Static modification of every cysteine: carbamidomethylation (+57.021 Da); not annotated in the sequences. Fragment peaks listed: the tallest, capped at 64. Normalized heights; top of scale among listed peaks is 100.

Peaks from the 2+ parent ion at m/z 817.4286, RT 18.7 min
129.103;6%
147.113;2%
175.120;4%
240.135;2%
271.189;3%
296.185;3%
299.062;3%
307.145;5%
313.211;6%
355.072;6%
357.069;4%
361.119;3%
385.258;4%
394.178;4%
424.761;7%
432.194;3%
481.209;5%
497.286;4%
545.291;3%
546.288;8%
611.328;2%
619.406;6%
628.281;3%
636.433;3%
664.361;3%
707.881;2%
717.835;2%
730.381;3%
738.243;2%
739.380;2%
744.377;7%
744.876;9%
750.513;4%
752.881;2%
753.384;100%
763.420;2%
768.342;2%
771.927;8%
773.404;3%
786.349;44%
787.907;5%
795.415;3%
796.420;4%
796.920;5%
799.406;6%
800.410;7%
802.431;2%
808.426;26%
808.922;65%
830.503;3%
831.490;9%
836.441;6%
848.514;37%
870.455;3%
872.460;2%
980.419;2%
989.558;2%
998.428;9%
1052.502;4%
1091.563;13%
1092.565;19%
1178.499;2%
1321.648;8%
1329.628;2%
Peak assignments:
129.103  y1-H2O
147.113  y1
296.185  b2-NH3
307.145  y2
313.211  b2
394.178  y3
424.761  b7++
481.209  y4
619.406  b5-NH3
628.281  y5
636.433  b5
664.361  b12++
730.381  y13-H2O++
739.380  y13++
744.377  b13++
744.876  b13++ M+1
768.342  y7-H2O
786.349  y7
808.426  prec-H2O++
808.922  prec-NH3++
830.503  b7-H2O
831.490  b7-NH3
848.514  b7
980.419  y9-H2O
989.558  b9-NH3
998.428  y9
1321.648  y12
Proposed peptides: {"RRPLLPDGTFSSCK": "99%"}
Mods: only the fixed ones
Monoisotopic mass: 1632.8406 Da
Share of listed intensity explained: 52%
Backbone bonds with an ion: 9 of 13
Protein's organism: Homo sapiens
Neutral mass: 1632.843 Da

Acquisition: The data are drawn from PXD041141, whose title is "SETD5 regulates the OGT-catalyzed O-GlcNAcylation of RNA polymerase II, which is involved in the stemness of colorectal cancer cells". Sample from Homo sapiens. Sample conditions: strain: HEK293T; material: cells, anti-FLAG immunoprecipitate (SETD5 gel band); genotype: Flag-SETD5 and OGT overexpression; treatment: Thiamet-G (OGA inhibitor); extract: anti-FLAG immunoprecipitation, in-gel tryptic digest. Enzyme: trypsin. Peptides were fragmented with HCD and the spectra were recorded on Orbitrap Fusion Lumos.